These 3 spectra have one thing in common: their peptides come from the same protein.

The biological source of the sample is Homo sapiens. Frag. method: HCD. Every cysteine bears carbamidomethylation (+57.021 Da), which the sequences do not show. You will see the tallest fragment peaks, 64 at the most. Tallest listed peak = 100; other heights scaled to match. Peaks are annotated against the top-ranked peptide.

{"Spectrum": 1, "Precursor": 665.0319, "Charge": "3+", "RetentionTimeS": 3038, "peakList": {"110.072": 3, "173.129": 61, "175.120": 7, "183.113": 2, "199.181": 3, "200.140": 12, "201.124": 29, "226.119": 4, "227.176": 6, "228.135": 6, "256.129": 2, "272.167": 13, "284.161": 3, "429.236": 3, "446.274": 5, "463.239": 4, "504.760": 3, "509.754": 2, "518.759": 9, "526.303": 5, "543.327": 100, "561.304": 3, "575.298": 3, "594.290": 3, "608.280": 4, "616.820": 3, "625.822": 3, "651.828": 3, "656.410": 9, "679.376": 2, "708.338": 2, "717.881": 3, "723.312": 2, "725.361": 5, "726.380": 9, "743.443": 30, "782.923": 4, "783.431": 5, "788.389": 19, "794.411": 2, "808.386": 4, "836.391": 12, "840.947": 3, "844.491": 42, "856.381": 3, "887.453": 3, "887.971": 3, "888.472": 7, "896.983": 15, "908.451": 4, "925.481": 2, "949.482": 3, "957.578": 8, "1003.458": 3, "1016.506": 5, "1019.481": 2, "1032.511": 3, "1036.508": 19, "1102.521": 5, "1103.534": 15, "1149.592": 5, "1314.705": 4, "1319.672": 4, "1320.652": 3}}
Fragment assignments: y1 +R = 175.120, y4 +SAI = 446.274, y5 +P = 543.327, y5++ = 272.167, y6 +L = 656.410, y7 +S = 743.443, y8 +T = 844.491, y9 +L = 957.578, y12 +DNQ = 1314.705, y13++ +H = 726.380, y14++ +I = 782.923, y16++ +LD = 896.983, b2 +TV = 201.124, b4 +LD = 429.236, b6 +IH = 679.376, b7 +D = 794.411, b8 +N = 908.451, b9 +Q = 1036.508, b9++ = 518.759, b10 +L = 1149.592, b10++ = 575.298, b11++ +T = 625.822, y5-NH3 = 526.303, y16-H2O++ = 887.971, y16-NH3++ = 888.472, b2-H2O = 183.113, b9-NH3 = 1019.481, b9-H2O++ = 509.754, b11-H2O++ = 616.820, b12-H2O = 1319.672, b12-NH3 = 1320.652, a2 = 173.129, int(PSA) = 256.129, imm H = 110.072, y14++ iso1 = 783.431
Proposed sequence: TVLDIHDNQLTSLPSAIR, probability 99%

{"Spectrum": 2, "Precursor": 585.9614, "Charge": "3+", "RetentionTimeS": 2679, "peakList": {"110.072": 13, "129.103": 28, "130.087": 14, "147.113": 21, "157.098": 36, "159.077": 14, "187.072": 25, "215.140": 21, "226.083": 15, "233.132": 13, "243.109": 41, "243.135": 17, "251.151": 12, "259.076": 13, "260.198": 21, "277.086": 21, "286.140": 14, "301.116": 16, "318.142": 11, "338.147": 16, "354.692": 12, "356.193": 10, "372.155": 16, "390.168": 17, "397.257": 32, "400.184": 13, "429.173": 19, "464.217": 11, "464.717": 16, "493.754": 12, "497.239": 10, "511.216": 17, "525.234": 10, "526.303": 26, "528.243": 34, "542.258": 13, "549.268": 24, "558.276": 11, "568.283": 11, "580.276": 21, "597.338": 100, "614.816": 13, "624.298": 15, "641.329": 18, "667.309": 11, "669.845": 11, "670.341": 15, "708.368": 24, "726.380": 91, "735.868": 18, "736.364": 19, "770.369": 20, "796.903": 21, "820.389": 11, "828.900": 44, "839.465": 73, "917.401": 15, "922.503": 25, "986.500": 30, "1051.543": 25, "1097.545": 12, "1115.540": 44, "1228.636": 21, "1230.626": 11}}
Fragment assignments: y1 +K = 147.113, y2 +L = 260.198, y3 +H = 397.257, y4 +E = 526.303, y5 +A = 597.338, y6 +E = 726.380, y7 +L = 839.465, y8 +M(ox) = 986.500, y8++ = 493.754, y9 +E = 1115.540, y9++ = 558.276, y10 +I = 1228.636, y10++ = 614.816, y12++ +NQ = 735.868, y14++ +GE = 828.900, b2 +VG = 157.098, b3 +E = 286.140, b4 +N = 400.184, b5 +Q = 528.243, b6 +I = 641.329, b7 +E = 770.369, b8 +M(ox) = 917.401, y1-NH3 = 130.087, y6-H2O = 708.368, y6-H2O++ = 354.692, y8-CH4SO = 922.503, y9-CH4SO = 1051.543, y9-H2O++ = 549.268, y11-H2O++ = 669.845, y14-CH4SO++ = 796.903, y14-NH3++ = 820.389, b5-NH3 = 511.216, b6-NH3 = 624.298, a2 = 129.103, int(GE-CO) = 159.077, int(GE) = 187.072, int(IE-CO) = 215.140, int(NQ) = 243.109, int(IE) = 243.135, int(HL) = 251.151, int(EM(ox)-H2O) = 259.076, int(EM(ox)) = 277.086, int(GEN) = 301.116, int(AEH) = 338.147, int(NQI) = 356.193, int(ENQ) = 372.155, int(IEM(ox)) = 390.168, int(GENQ) = 429.173, imm H = 110.072, y11-H2O++ iso1 = 670.341, y12++ iso1 = 736.364
Proposed sequence: VGENQIEM(ox)LEAEHLK, probability 99%

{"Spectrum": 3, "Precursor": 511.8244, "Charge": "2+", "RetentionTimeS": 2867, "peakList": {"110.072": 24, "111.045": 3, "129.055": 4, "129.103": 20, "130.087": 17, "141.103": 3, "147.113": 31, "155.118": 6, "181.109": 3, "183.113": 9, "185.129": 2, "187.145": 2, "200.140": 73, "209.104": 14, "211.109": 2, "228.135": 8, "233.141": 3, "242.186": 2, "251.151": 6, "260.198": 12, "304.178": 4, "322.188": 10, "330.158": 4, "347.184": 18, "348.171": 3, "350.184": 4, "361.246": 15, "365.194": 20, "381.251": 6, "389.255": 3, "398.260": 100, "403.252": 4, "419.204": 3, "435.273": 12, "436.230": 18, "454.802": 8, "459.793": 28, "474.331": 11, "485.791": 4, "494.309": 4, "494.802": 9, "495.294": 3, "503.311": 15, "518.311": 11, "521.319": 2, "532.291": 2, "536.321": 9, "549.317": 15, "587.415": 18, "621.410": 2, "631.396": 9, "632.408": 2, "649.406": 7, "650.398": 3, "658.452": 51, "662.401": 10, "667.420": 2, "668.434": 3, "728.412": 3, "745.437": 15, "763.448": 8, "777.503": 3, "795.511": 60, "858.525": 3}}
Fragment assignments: y1 +K = 147.113, y2 +L = 260.198, y3 +T = 361.246, y4 +I = 474.331, y5 +I = 587.415, y6 +A = 658.452, y7 +H = 795.511, y7++ = 398.260, y8++ +I = 454.802, b2 +NI = 228.135, b3 +H = 365.194, b4 +A = 436.230, b5 +I = 549.317, b6 +I = 662.401, b7 +T = 763.448, y1-H2O = 129.103, y1-NH3 = 130.087, y2-H2O = 242.186, y7-H2O = 777.503, y7-H2O++ = 389.255, b2-NH3 = 211.109, b3-H2O = 347.184, b3-NH3 = 348.171, b4-NH3 = 419.204, b5-NH3 = 532.291, b7-H2O = 745.437, b8-H2O = 858.525, a2 = 200.140, a5 = 521.319, parent-NH3++ = 503.311, int(HA-CO) = 181.109, int(AI) = 185.129, int(HA) = 209.104, int(IH) = 251.151, int(IHA) = 322.188, int(IHAI) = 435.273, imm H = 110.072
Proposed sequence: NIHAIITLK, probability 99%

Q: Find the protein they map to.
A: Leucine-rich repeat-containing protein 40 (LRRC40, Q9H9A6).

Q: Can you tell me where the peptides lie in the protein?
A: TVLDIHDNQLTSLPSAIR (108-125), VGENQIEMLEAEHLK (272-286), NIHAIITLK (394-402).

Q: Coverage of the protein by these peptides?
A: That is 42 of 602 residues, so 7%.